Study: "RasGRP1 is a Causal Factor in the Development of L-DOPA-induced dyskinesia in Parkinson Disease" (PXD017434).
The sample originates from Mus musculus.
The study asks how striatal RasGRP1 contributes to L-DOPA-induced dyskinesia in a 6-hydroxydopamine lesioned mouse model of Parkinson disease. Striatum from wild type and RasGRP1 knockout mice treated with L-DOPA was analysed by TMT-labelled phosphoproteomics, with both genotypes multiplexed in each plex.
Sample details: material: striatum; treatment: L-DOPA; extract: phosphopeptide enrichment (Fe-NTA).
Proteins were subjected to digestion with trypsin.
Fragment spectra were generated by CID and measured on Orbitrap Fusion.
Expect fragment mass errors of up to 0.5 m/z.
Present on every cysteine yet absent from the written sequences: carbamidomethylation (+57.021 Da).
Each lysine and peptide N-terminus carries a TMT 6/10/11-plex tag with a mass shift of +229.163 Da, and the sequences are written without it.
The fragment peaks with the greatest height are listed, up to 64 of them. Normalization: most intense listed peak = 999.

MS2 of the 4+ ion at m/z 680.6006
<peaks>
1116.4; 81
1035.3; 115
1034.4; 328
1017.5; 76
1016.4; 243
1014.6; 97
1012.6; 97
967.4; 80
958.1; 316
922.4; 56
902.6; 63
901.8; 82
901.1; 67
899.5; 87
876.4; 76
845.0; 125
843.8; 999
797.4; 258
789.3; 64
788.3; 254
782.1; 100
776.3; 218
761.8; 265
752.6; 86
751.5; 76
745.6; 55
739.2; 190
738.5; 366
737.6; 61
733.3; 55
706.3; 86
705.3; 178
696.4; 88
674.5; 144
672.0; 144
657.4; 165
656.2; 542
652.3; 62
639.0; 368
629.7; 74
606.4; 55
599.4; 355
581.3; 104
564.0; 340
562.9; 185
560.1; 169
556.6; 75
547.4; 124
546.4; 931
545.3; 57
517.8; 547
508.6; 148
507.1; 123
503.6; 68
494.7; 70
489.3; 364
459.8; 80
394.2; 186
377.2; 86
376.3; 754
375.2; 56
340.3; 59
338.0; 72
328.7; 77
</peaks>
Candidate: AS[Phospho]TFCGTPDYIAPEILQGLK [55%]; else AST[Phospho]FCGTPDYIAPEILQGLK [35%]; else ASTFCGT[Phospho]PDYIAPEILQGLK [5%]
Same sequence; the site is what is uncertain.
From protein: Protein kinase C delta type (Prkcd, P28867) | Species: Mus musculus
Annotation (first sequence):
y(13)^2 843.8
y(3) 546.4
y(1) 376.3
precursor-H3PO4^4 656.2
y(2) 489.3
y(9)^2 599.4
y(8)^2 564.0
b(7) 1034.4
b(15)-H2O^2 958.1
b(11)^2 761.8
b(12)^2 797.4
b(12)-H2O^2 788.3
b(7)-H2O 1016.4
y(5)^2 394.2
b(10)^2 705.3
y(4) 674.5
y(3)+i 547.4
b(7)+i 1035.3
b(16)-H2O^2 1014.6
y(7)-NH3 1012.6
b(10)-H2O^2 696.4
y(1)+i 377.2
b(18)^2 1116.4
b(7)-H2O+i 1017.5
b(5) 876.4
y(11)^2 737.6
y(15)^2 922.4